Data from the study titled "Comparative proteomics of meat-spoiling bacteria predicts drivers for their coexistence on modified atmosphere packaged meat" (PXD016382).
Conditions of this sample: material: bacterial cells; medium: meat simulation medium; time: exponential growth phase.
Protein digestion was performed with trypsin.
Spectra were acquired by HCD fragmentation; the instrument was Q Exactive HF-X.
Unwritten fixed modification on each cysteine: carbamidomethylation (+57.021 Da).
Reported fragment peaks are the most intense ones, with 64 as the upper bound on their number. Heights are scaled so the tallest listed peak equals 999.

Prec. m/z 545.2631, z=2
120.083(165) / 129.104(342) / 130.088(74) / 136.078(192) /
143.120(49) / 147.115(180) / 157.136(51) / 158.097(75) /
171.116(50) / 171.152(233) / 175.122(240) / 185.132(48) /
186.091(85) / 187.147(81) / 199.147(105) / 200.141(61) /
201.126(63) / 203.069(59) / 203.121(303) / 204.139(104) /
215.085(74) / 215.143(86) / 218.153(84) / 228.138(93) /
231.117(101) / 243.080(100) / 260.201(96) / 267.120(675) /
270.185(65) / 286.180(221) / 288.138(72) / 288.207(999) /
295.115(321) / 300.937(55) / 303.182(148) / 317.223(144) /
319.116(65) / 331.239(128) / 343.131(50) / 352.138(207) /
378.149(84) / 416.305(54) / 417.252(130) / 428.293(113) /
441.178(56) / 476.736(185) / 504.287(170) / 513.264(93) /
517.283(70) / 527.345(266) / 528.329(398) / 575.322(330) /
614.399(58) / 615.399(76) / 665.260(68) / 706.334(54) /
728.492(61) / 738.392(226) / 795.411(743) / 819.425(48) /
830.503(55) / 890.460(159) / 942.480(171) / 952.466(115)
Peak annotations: y1 +R at 175.122 | y2 +L at 288.207 | y4 +TD at 504.287 | y5 +A at 575.322 | y6 +Y at 738.392 | y7 +G at 795.411 | y8 +F at 942.480 | b2 +M(ox)F at 295.115 | b3 +G at 352.138 | y1-17 at 158.097 | b2-64 at 231.117 | b3-64 at 288.138 | a2 at 267.120 | precursor-64^2 at 513.264 | imm F at 120.083 | imm Y at 136.078
Putative peptide: M(ox)FGYATDLR, probability 0.99
Formula: C48H72N12O15S | Calculated mass: 1088.4961 Da | Error: +14.3 ppm | Explained intensity: 47% | Bond coverage: 7 of 8 | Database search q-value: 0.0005 | Source protein: Elongation factor G (fusA, A0A1D2JVD7) | Organism: Brochothrix thermosphacta | Observed mass: 1088.512 Da | Termini: one end was not made by the enzyme